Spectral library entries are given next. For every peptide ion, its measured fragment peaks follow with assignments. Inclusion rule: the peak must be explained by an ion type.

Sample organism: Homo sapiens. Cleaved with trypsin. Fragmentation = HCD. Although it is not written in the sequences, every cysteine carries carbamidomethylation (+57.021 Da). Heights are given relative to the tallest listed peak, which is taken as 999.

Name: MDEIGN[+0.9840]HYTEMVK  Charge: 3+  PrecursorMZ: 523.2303
102.0556 134 Imm-E
104.0534 999 Imm-M
110.0718 451 Imm-H
129.1026 364 y1-18
130.0866 349 y1-17
136.0759 178 Imm-Y
147.1130 640 y1
217.0822 152 internal DE-28
219.0800 172 a2
245.0772 351 internal DE
246.1816 173 y2
247.0748 264 b2
454.2218 130 y7(2+)
540.2451 254 y9(2+)
596.7880 270 y10(2+)
607.3134 137 y5
652.3046 149 y11-18(2+)
718.8227 362 y12(2+)
770.3765 142 y6
1079.4834 283 y9
1191.4661 144 b10
How sure: 99%

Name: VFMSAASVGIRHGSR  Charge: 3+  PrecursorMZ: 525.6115
120.0808 355 Imm-F
159.0760 19 internal SA
175.1188 56 y1
219.0795 21 internal MS
219.1489 455 a2
247.1436 191 b2
456.2292 48 y4
484.7709 51 y9(2+)
520.2902 114 y10(2+)
555.8098 172 y11(2+)
590.3192 41 y12-18(2+)
590.8130 33 y12-17(2+)
599.3250 566 y12(2+)
655.8394 93 y13-18(2+)
656.3380 107 y13-17(2+)
664.8449 999 y13(2+)
738.3792 169 y14(2+)
765.4130 46 y7-17
951.5098 19 y9-17
How sure: 99%